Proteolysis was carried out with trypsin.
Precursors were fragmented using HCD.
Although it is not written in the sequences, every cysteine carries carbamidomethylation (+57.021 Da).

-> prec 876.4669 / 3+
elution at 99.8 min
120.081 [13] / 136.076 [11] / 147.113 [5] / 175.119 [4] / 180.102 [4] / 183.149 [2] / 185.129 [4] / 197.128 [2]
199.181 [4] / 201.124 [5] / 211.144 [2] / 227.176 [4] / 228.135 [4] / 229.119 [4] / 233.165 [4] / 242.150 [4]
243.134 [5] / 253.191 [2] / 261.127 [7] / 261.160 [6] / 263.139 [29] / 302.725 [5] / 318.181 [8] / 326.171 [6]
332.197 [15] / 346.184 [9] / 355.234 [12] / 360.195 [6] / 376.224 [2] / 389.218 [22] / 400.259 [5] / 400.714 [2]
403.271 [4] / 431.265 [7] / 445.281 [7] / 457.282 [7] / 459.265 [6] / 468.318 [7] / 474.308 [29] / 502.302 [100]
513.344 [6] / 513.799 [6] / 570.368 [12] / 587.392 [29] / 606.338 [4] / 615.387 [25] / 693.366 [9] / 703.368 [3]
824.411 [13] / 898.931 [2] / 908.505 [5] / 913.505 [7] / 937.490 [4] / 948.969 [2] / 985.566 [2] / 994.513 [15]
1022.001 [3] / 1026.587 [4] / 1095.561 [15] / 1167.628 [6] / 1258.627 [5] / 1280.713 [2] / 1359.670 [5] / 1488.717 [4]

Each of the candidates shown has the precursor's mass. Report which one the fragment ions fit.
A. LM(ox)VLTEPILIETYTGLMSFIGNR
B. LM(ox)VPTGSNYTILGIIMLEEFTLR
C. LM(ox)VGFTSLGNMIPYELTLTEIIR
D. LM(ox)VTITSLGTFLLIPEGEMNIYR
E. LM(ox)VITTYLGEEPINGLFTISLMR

The answer is LM(ox)VLTEPILIETYTGLMSFIGNR, option A.

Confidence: high
Peak identities: 175.119 = y1; 346.184 = y3; 459.265 = y4; 606.338 = y5; 693.366 = y6; 824.411 = y7; 937.490 = y8; 994.513 = y9; 1095.561 = y10; 1258.627 = y11; 1359.670 = y12; 1488.717 = y13; 261.127 = b2; 360.195 = b3; 703.368 = b6; 913.505 = b8; 1026.587 = b9; 197.128 = b2-CH4SO; 332.197 = a3; 318.181 = FIG internal; 120.081 = immonium F; 136.076 = immonium Y